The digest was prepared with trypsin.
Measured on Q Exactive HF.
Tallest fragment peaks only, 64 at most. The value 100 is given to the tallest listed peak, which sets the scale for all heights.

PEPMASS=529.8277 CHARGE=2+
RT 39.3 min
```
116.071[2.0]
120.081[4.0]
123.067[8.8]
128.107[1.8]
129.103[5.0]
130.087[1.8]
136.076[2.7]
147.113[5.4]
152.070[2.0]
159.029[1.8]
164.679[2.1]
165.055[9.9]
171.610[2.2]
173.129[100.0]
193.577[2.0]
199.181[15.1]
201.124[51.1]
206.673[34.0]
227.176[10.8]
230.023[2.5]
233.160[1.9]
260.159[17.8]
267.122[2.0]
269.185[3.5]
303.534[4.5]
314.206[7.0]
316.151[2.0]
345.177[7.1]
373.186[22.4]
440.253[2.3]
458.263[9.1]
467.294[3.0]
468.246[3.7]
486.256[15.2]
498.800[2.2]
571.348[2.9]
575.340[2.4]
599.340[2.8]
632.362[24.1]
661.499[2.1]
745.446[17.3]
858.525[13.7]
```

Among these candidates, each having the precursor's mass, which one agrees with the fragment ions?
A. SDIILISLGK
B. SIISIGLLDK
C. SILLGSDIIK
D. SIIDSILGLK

Candidate C. b and y ions with a match: 2 for A, 6 for B, 8 for C and 5 for D.

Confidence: near certain, 99%
Fragment matches: y(1)-H2O = 129.103; y(1)-NH3 = 130.087; y(1) = 147.113; a(2) = 173.129; internal-IL-CO = 199.181; b(2) = 201.124; internal-IL = 227.176; b(3) = 314.206; internal-SDI = 316.151; b(6) = 571.348; y(5) = 575.340; y(6) = 632.362; y(7) = 745.446; y(8) = 858.525